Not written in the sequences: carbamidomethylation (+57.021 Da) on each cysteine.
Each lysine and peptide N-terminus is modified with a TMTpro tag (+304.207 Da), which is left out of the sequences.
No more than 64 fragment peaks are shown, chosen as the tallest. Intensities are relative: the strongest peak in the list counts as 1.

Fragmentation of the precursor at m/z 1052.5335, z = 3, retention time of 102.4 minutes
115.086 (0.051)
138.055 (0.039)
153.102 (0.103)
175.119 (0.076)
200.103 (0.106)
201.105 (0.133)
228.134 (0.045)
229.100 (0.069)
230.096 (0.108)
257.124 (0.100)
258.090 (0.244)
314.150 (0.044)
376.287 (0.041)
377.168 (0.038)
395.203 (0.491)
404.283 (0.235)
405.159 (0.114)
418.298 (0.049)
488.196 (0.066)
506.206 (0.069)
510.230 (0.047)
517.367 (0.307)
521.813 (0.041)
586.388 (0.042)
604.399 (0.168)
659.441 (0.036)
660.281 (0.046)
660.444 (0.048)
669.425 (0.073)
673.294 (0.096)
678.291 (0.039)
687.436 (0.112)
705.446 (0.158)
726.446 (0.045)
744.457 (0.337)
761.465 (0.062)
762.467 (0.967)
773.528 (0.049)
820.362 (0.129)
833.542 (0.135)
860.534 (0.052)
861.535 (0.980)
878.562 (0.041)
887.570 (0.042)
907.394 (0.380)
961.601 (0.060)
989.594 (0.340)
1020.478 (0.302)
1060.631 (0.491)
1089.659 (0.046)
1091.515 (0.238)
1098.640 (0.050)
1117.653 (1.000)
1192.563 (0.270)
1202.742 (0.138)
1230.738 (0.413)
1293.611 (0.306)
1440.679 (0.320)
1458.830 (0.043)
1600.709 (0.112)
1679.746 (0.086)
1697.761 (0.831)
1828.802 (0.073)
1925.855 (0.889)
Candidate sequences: {"VISTGVQAGIPMPCFTTALSFYDGYR": "99%"}
Molecular formula: C137[13C]7H220N32[15N]2O41S2 | Error: -0.2 ppm | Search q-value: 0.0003 | Measured neutral mass: 3154.579 Da | Residues whose order the peaks leave open: G24-Y25
Interpreted peaks: b9 at 1117.653, b6 at 861.535, b5 at 762.467, y16 at 1925.855, y14 at 1697.761, y3 at 395.203, b8 at 1060.631, b10 at 1230.738, y7 at 907.394, b7 at 989.594, b5-H2O at 744.457, y12 at 1440.679, b2 at 517.367, y11 at 1293.611, y8 at 1020.478, y10 at 1192.563, internal PC at 258.090, y9 at 1091.515, b1 at 404.283, b3 at 604.399, b4 at 705.446, a10 at 1202.742, a6 at 833.542, internal PM-CO at 201.105, y6 at 820.362, internal PCF at 405.159, b4-H2O at 687.436, y13 at 1600.709, internal PC-CO at 230.096, internal QA at 200.103, internal QAG at 257.124, y5 at 673.294, y14-H2O at 1679.746, y1 at 175.119, y15 at 1828.802, internal PCFT at 506.206, internal PM at 229.100, a7 at 961.601, y4 at 510.230, a9 at 1089.659, internal VQ at 228.134, b12 at 1458.830, b3-H2O at 586.388, a1 at 376.287, internal PCFTTA at 678.291

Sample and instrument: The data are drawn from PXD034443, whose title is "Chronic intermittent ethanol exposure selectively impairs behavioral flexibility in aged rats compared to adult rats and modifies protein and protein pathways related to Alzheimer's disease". The biological material was derived from Rattus norvegicus. Recorded for this sample: material: hippocampus; time: young adult (8 weeks old at start); tmt mix: ethanol gavage and water gavage rats; fraction: 18. Digested with trypsin. Instrument used: Q Exactive HF.